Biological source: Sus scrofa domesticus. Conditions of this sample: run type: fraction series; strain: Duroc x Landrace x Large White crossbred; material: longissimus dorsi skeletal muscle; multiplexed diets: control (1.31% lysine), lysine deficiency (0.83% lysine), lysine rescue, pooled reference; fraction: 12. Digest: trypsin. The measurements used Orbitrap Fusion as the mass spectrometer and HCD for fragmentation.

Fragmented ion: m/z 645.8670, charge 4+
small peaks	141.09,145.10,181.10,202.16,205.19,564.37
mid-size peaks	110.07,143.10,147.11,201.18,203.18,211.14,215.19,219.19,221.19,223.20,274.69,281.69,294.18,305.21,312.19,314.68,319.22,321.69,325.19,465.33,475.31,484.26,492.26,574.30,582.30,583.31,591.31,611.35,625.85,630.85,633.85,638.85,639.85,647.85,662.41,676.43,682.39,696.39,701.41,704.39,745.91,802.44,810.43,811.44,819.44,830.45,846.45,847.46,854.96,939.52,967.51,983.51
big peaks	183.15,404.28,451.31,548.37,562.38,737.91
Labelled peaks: 110.07 = H immonium; 274.69 = y2²⁺; 294.18 = PTL-H2O internal; 312.19 = PTL internal; 325.19 = LNP internal; 404.28 = b1; 451.31 = y1; 475.31 = b2; 484.26 = b6²⁺; 548.37 = y2; 574.30 = b8-H2O²⁺; 583.31 = b8²⁺; 630.85 = b9-H2O²⁺; 639.85 = b9²⁺; 662.41 = y3; 696.39 = b10²⁺; 701.41 = b4; 737.91 = b11-H2O²⁺; 802.44 = b12-H2O²⁺; 811.44 = b12²⁺; 830.45 = b5; 939.52 = a6; 967.51 = b6
Putative IDs:
1) [+304.2054]-VAPEEHPTLLTEAP[+15.9949]LNPK[+304.2054] | 0.40
2) [+304.2054]-VAPEEHP[+15.9949]TLLTEAPLNPK[+304.2054] | 0.20
Same sequence; the site is what is uncertain.
Measured neutral mass: 2579.439 Da